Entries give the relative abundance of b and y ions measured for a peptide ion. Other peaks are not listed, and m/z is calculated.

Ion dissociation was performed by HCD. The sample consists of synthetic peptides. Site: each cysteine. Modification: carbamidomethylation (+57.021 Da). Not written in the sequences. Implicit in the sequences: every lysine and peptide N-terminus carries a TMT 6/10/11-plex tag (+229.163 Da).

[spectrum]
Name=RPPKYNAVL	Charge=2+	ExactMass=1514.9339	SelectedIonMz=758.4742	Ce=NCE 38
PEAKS
231.170; 4 [y2]
386.271; 98 [b1]
469.321; 8 [b4^2]
550.853; 11 [b5^2]
565.842; 10 [y8^2]
580.377; 2 [b3]
607.874; 76 [b6^2]
643.393; 100 [b7^2]
692.927; 61 [b8^2]
936.572; 4 [y6]
1033.624; 9 [y7]
1130.677; 69 [y8]
1285.778; 2 [b7]

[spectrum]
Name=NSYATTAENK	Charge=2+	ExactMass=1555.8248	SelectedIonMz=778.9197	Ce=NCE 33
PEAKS
344.213; 79 [b1]
376.276; 72 [y1]
431.245; 63 [b2]
490.319; 100 [y2]
594.308; 84 [b3]
619.361; 53 [y3]
665.346; 75 [b4]
690.398; 35 [y4]
766.393; 42 [b5]
791.446; 58 [y5]
867.441; 34 [b6]
892.494; 61 [y6]
938.478; 23 [b7]
963.531; 73 [y7]
1067.521; 46 [b8]
1126.594; 35 [y8]
1181.564; 15 [b9]
1213.626; 41 [y9]

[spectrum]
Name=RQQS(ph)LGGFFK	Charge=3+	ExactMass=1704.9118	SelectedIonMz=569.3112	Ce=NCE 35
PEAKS
193.639; 6 [b1^2]
257.669; 24 [b2^2]
262.176; 4 [y2^2]
321.698; 30 [b3^2]
335.710; 6 [y3^2]
376.276; 78 [y1]
386.271; 10 [b1]
405.197; 2 [b4^2]
490.250; 11 [b6^2]
514.330; 9 [b2]
518.761; 10 [b7^2]
523.344; 100 [y2]
592.295; 4 [b8^2]
642.388; 8 [b3]
665.829; 3 [b9^2]
670.413; 23 [y3]
727.434; 100 [y4]
784.456; 77 [y5]
897.540; 27 [y6]

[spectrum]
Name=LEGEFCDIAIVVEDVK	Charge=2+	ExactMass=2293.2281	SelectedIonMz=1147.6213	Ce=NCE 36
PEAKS
343.254; 15 [b1]
376.276; 47 [y1]
472.297; 38 [b2]
475.344; 100 [y2]
590.371; 11 [y3]
658.361; 50 [b4]
719.414; 29 [y4]
818.482; 26 [y5]
917.551; 43 [y6]
965.460; 9 [b6]
1030.635; 11 [y7]
1080.487; 79 [b7]
1101.672; 27 [y8]
1193.571; 29 [b8]
1214.756; 15 [y9]
1264.608; 56 [b9]
1377.692; 34 [b10]
1476.761; 24 [b11]
1819.899; 11 [b14]

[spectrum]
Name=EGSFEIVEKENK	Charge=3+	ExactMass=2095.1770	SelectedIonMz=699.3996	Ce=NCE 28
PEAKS
359.213; 40 [b1]
376.276; 21 [y1]
488.813; 100 [y4^2]
490.319; 41 [y2]
503.266; 12 [b3]
553.335; 38 [y5^2]
602.869; 28 [y6^2]
619.361; 24 [y3]
659.411; 72 [y7^2]
739.419; 49 [b9^2]
779.377; 49 [b5]
797.466; 17 [y9^2]
803.940; 63 [b10^2]
840.982; 16 [y10^2]
860.962; 24 [b11^2]
869.493; 58 [y11^2]
892.461; 22 [b6]
991.530; 15 [b7]
1120.572; 22 [b8]

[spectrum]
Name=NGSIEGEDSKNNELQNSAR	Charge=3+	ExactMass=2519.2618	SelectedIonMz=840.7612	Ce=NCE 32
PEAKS
175.119; 13 [y1]
344.213; 7 [b1]
688.374; 13 [y6]
730.393; 20 [b5]
745.400; 100 [y11^2]
795.412; 7 [b11^2]
802.913; 13 [y12^2]
895.945; 20 [y14^2]
916.457; 7 [b7]
916.955; 20 [b13^2]
973.497; 7 [b14^2]
1031.484; 33 [b8]
1089.035; 7 [y18^2]
1173.582; 13 [b18^2]